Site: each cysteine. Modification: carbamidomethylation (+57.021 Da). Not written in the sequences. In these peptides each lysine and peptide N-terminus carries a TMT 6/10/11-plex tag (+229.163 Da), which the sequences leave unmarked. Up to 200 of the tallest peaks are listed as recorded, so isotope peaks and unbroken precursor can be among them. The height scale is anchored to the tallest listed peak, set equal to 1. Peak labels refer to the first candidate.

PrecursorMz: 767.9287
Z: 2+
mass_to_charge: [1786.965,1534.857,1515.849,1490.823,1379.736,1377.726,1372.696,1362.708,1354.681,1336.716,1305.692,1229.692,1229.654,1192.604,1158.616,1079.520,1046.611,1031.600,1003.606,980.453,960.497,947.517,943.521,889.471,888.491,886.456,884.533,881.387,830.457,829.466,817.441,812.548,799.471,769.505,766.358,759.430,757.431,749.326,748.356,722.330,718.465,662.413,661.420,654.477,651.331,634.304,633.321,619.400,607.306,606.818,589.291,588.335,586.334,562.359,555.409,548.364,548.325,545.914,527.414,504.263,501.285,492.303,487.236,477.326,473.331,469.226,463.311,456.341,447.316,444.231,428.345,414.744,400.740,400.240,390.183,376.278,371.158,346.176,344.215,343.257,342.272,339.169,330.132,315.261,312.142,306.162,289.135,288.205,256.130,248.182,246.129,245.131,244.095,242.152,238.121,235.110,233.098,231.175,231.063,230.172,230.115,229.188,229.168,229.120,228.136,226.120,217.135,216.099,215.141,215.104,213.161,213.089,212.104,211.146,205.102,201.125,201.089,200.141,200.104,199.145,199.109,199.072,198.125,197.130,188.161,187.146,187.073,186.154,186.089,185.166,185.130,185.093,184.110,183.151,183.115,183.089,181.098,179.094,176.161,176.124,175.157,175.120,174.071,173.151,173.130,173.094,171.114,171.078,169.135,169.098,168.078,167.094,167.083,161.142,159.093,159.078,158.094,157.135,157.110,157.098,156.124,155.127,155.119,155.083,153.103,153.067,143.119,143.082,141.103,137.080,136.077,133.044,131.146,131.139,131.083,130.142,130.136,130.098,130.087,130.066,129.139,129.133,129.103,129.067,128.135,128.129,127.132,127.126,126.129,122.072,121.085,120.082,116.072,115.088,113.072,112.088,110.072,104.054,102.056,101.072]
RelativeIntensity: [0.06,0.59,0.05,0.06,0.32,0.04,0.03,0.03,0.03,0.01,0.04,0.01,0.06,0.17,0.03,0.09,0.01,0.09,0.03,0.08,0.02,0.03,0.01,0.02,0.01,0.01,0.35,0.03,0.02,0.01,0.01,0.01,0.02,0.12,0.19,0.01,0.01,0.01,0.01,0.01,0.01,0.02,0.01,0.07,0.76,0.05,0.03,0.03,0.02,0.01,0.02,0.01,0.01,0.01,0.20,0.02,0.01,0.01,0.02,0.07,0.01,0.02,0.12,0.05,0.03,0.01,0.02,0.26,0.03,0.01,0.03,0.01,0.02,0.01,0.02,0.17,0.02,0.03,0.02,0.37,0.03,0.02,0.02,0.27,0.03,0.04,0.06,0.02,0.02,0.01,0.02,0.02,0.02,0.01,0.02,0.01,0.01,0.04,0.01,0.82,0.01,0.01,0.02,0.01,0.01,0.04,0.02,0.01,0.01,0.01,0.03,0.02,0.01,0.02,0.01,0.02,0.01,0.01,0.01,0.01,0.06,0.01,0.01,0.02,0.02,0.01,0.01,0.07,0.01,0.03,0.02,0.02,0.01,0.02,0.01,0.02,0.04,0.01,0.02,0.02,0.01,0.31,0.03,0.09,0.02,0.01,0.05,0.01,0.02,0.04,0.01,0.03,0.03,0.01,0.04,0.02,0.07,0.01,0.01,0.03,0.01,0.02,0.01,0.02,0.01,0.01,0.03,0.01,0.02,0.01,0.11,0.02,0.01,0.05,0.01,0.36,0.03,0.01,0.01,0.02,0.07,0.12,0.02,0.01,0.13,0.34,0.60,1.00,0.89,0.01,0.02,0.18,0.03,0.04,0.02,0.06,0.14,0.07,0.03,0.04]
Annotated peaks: 175.120 [y1]; 306.162 [y2]; 504.263 [y4]; 651.331 [y5]; 881.387 [y7]; 980.453 [y8]; 1079.520 [y9]; 1192.604 [y10]; 343.257 [b1]; 456.341 [b2]; 555.409 [b3]; 654.477 [b4]; 884.533 [b6]; 1031.600 [b7]; 1229.692 [b9]; 157.110 [y1-H2O]; 158.094 [y1-NH3]; 289.135 [y2-NH3]; 390.183 [y3-NH3]; 487.236 [y4-NH3]; 633.321 [y5-H2O]; 634.304 [y5-NH3]; 748.356 [y6-H2O]; 749.326 [y6-NH3]; 315.261 [a1]; 428.345 [a2]; 527.414 [a3]; 1003.606 [a7]; 1534.857 [p]; 171.114 [int(PT-CO)]; 181.098 [int(PT-H2O)]; 185.166 [int(LV-CO)]; 199.109 [int(PT)]; 199.145 [int(VV)]; 205.102 [int(TM-CO)]; 213.161 [int(LV)]; 215.104 [int(VD)]; 217.135 [int(FP-CO)]; 231.063 [int(DD)]; 233.098 [int(TM)]; 245.131 [int(FP)]; 330.132 [int(VDD)]; 346.176 [int(FPT)]; 104.054 [immonium M]; 112.088 [immonium R-NH3]; 120.082 [immonium F]; 230.172 [tag ion]; 126.129 [reporter]; 127.126 [reporter]; 127.132 [reporter]; 128.129 [reporter]; 128.135 [reporter]; 129.133 [reporter]; 129.139 [reporter]; 130.136 [reporter]; 130.142 [reporter]; 131.139 [reporter]; 131.146 [reporter]; 121.085 [immonium F iso1]; 176.124 [y1 iso1]; 231.175 [tag ion iso1]
Call: ILVVDDFPTMR (99%)
Modified residues: only the fixed ones
Chemical formula: C67[13C]4H116N15[15N]O19S
Calculated monoisotopic mass: 1533.8428 Da
Explained intensity: 72%
Bonds covered: 8 of 10
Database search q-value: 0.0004
Protein: Chemotaxis protein CheY (cheY1, Q0K4M9)
Position in protein: 7-17
Observed mass: 1533.843 Da

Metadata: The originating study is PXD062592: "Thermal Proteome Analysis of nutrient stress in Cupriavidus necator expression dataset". The biological material was derived from Cupriavidus necator H16. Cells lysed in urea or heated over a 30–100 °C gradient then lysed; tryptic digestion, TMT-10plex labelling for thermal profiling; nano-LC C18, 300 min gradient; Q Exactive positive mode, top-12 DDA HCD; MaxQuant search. Recorded for this sample: strain: H16; material: cells. Proteolysis: trypsin. The experiment used Q Exactive as its mass spectrometer. Fragment m/z values are singly charged equivalents where a charge could be assigned, and as recorded otherwise.